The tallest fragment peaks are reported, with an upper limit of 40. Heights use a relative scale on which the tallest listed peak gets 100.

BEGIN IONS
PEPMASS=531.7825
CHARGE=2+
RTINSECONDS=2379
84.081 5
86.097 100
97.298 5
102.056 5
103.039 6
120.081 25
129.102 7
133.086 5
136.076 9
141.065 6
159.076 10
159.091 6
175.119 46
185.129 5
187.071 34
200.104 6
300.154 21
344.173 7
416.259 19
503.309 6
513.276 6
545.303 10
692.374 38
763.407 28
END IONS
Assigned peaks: 175.119 is y1, 416.259 is y4, 545.303 is y5, 692.374 is y6, 763.407 is y7, 187.071 is b2, 300.154 is b3, 159.076 is a2, 185.129 is internal LA, 86.097 is imm(L/I), 102.056 is imm(E), 120.081 is imm(F)
Proposed sequence: GELAFEGALR
How sure: confident, 99%
Error: -0.1 ppm
Share of listed intensity explained: 82%
Cleavages seen: 6 of 9
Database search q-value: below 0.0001
Species: Caulobacter vibrioides
Neutral mass: 1061.550 Da
Order not fixed by the main ion series: G1-E2, G7-L9

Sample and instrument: The sample was taken from Caulobacter vibrioides. Recorded for this sample: strain: NA1000 derivative; material: cells; extract: anti-FLAG co-immunoprecipitation after formaldehyde crosslinking. Digestion was done with trypsin. Run on Q Exactive Plus, fragmented with HCD.